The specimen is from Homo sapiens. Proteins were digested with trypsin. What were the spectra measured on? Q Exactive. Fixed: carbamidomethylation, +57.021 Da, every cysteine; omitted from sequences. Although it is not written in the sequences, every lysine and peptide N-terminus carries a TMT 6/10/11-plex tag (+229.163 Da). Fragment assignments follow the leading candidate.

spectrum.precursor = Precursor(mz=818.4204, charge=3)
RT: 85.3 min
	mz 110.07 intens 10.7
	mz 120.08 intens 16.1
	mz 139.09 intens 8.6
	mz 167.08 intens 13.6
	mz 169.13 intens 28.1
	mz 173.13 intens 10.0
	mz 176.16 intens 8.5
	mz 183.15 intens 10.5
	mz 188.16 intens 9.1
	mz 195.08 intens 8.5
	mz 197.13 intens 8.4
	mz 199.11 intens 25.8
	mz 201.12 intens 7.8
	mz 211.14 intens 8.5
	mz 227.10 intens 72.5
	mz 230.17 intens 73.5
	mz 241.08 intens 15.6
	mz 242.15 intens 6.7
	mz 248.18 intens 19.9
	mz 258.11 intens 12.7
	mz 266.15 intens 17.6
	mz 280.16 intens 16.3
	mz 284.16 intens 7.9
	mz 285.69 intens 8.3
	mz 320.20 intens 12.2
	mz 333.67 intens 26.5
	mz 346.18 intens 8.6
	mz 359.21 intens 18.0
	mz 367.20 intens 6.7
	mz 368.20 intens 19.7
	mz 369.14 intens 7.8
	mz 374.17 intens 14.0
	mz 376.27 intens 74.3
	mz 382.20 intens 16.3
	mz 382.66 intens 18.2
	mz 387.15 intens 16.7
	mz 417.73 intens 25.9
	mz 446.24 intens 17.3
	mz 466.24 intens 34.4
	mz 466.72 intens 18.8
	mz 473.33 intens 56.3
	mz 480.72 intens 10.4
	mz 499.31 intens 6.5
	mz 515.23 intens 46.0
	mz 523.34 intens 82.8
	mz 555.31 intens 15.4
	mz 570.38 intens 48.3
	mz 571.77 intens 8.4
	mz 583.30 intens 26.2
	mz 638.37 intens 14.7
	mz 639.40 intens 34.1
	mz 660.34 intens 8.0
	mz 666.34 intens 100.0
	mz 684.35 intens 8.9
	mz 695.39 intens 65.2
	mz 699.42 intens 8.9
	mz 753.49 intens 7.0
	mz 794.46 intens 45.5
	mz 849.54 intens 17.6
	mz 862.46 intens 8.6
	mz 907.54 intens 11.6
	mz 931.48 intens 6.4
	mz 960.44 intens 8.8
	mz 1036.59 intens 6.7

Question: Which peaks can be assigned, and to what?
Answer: 376.27 (y1) | 523.34 (y2) | 638.37 (y3) | 695.39 (y4) | 794.46 (y5) | 907.54 (y6) | 1036.59 (y7) | 359.21 (b1) | 446.24 (b2) | 583.30 (b3) | 382.66 (b4(2+)) | 960.44 (b6) | 480.72 (b6(2+)) | 666.34 (b4-H3PO4) | 333.67 (b4-H3PO4(2+)) | 382.20 (b5-H3PO4(2+)) | 862.46 (b6-H3PO4) | 515.23 (b7-H2O(2+)) | 571.77 (b8-H2O(2+)) | 660.34 (b10-H3PO4(2+)) | 555.31 (a3) | 169.13 (PV-CO internal) | 173.13 (SI-CO internal) | 197.13 (PV internal) | 201.12 (SI internal) | 242.15 (IQ internal) | 258.11 (QE internal) | 266.15 (PVS-H2O internal) | 284.16 (PVS internal) | 369.14 (QEE-H2O internal) | 387.15 (QEE internal) | 110.07 (immonium H) | 120.08 (immonium F) | 230.17 (intact tag)

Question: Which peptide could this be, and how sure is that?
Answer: ESHT[Phospho]PVSIQEEIVGDFK, 0.99